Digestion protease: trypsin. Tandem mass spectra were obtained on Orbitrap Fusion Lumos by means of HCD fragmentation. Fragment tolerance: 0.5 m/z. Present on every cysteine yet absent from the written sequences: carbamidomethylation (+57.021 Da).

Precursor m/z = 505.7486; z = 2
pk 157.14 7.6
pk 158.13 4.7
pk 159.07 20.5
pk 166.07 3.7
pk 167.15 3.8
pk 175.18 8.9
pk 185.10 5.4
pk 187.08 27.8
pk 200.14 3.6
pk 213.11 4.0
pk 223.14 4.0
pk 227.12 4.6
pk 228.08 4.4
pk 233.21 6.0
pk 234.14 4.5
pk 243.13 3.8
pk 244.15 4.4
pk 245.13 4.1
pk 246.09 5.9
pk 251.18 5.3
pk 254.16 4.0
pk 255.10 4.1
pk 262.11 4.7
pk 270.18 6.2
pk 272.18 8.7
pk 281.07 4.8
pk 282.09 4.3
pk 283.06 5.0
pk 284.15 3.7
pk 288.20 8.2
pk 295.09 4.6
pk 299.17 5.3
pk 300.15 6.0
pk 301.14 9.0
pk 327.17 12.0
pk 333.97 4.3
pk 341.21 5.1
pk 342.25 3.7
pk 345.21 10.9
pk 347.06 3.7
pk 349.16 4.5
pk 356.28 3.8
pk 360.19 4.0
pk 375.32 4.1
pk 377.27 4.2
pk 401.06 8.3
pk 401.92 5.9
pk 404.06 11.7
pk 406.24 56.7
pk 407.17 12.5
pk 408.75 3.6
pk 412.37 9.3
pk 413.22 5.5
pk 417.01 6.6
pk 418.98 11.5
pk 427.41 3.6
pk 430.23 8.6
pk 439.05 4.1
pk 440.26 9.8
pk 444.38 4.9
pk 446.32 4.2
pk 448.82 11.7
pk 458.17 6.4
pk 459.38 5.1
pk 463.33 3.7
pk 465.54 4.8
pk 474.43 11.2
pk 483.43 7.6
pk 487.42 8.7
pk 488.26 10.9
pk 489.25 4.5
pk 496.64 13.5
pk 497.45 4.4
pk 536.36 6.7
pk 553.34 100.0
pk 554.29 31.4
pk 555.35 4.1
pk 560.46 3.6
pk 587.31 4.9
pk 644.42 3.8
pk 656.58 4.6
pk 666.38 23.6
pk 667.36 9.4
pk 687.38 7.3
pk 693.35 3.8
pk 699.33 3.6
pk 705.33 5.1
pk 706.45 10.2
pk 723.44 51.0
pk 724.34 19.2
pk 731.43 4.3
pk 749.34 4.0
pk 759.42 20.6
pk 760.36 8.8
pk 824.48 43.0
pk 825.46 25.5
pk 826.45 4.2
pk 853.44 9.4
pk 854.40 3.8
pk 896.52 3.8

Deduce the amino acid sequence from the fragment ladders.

Precursor m/z 505.7486, charge 2+, neutral mass 1009.483 Da.

y series, read from the C-terminus, starting from water plus a proton (19.018):
y1 175.18: +156.16 = R
y2 262.11: +86.93 = S
y3 349.16: +87.05 = S
y4 406.24: +57.08 = G
y5 553.34: +147.10 = F
y6 666.38: +113.04 = L/I
y7 723.44: +57.06 = G
y8 824.48: +101.04 = T
Step from the final y ion to the whole peptide (MH+): 186.01 = possibly W, or A + D, or E + G, or S + V

b ladder as read from the N-terminus, with a proton (1.007) as the base:
b? 187.08: +186.07 = possibly W, or A + D, or E + G, or S + V
b? 288.20: +101.12 = T
b? 345.21: +57.01 = G
b? 749.34: +404.13 = an unassigned stretch
MH+ less water exceeds the last b ion by 243.14, corresponding to possibly D + K/Q, or E + N, or G + W, or R + S

From these steps alone: [186.07]TGLFGSSR. L = Leu or Ile.

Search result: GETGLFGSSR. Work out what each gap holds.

- GE: calculated 186.064, observed 186.07
The whole peptide comes to 1009.483 Da, against 1009.483 measured.

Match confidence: 0.99
Explained peaks: 553.34 y5 | 406.24 y4 | 723.44 y7 | 824.48 y8 | 554.29 y5+i | 187.08 b2 | 825.46 y8+i | 666.38 y6 | 159.07 a2 | 724.34 y7+i | 496.64 precursor-H2O^2 | 407.17 y4+i | 327.17 b4-H2O | 345.21 b4 | 440.26 b5-H2O | 667.36 y6+i | 175.18 y1 | 430.23 a5 | 288.20 b3 | 157.14 y1-H2O | 270.18 b3-H2O | 587.31 b6-H2O | 262.11 y2 | 349.16 y3 | 244.15 y2-H2O | 731.43 b8-H2O | 749.34 b8 | 644.42 b7-H2O